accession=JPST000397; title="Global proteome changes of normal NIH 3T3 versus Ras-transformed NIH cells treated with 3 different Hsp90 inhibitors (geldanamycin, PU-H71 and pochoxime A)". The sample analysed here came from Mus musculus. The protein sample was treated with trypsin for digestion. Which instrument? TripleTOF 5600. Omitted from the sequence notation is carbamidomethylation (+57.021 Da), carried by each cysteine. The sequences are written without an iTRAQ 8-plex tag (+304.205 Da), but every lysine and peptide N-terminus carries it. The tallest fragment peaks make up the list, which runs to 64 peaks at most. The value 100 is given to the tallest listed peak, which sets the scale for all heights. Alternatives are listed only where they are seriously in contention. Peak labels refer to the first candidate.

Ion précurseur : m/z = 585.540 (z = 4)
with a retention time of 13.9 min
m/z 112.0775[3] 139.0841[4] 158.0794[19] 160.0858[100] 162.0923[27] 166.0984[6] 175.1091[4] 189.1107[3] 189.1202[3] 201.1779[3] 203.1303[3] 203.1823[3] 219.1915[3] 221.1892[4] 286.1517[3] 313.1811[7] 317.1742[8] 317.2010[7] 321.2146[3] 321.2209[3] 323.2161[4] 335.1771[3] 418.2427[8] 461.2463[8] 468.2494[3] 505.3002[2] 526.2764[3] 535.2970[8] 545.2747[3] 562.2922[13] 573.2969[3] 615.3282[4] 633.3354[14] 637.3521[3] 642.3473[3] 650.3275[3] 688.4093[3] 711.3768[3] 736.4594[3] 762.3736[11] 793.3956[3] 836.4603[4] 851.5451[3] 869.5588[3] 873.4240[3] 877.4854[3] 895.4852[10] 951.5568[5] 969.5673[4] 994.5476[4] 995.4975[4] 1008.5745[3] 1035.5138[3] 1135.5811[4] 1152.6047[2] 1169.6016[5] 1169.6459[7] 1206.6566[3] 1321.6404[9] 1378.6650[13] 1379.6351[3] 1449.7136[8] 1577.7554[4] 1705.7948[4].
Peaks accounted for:
y4	461.2463
y5	562.2922
y6	633.3354
y6^2	317.1742
y7	762.3736
b2	535.2970
b3	650.3275
b5^2	468.2494
b7	1135.5811
b9	1321.6404
b10	1378.6650
b11	1449.7136
b12	1577.7554
y2-NH3	286.1517
y5-NH3	545.2747
y6-H2O	615.3282
Assignment: TEDRELSADGAQEATGTQR [almost certain, 99%]
Modified residues: only the fixed ones
Monoisotopic mass: 2338.1304 Da
Matched intensity: 27%
Bonds covered: 11 of 18
Protein: Ubiquitin carboxyl-terminal hydrolase 8 (Usp8, Q80U87)
Taxon: Mus musculus